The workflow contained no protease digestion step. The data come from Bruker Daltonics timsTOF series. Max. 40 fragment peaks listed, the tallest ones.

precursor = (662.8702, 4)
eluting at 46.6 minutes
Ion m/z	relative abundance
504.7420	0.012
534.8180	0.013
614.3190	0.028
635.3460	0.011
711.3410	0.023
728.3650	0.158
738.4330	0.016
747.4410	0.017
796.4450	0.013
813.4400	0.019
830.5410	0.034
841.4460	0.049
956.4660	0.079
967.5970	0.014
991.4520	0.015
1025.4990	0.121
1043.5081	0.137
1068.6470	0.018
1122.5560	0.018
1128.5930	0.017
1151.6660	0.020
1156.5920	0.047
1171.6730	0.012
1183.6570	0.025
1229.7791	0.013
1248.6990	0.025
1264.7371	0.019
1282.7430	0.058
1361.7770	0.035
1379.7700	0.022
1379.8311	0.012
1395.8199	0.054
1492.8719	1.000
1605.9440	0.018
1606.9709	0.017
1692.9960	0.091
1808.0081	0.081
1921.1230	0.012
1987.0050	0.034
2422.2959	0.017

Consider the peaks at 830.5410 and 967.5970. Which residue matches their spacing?
The two peaks differ by 137.0560; this matches histidine (H), residue mass 137.0589.

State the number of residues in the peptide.
A total of 23 residues.

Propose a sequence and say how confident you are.
- NLRETNLDSLPLVDTHSKRTLLI | 0.99

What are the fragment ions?
534.82 (y_9++); 614.32 (b_5+); 711.34 (b_6-NH3+); 728.37 (b_6+); 738.43 (y_13-NH3++); 813.44 (a_7+); 830.54 (y_7+); 841.45 (b_7+); 956.47 (b_8+); 967.60 (y_8+); 1025.50 (b_9-H2O+); 1043.51 (b_9+); 1068.65 (y_9+); 1128.59 (a_10+); 1156.59 (b_10+); 1183.66 (y_10+); 1264.74 (y_11-H2O+); 1282.74 (y_11+); 1395.82 (y_12+); 1492.87 (y_13+); 1605.94 (y_14+); 1606.97 (y_14+ isotope); 1693.00 (y_15+); 1808.01 (y_16+); 1921.12 (y_17+)

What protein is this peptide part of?
Vimentin (VIM, P08670), residues 422 to 444.

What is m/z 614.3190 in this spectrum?
The peak at m/z 614.3190 belongs to b_5+, i.e. the first 5 residues (NLRET), charge 1+.

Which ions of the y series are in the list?
y7, y8, y9, y10, y11, y12, y13, y14, y15, y16 and y17.

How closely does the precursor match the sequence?
Theoretical m/z = 662.8737, thus error = -5.3 ppm.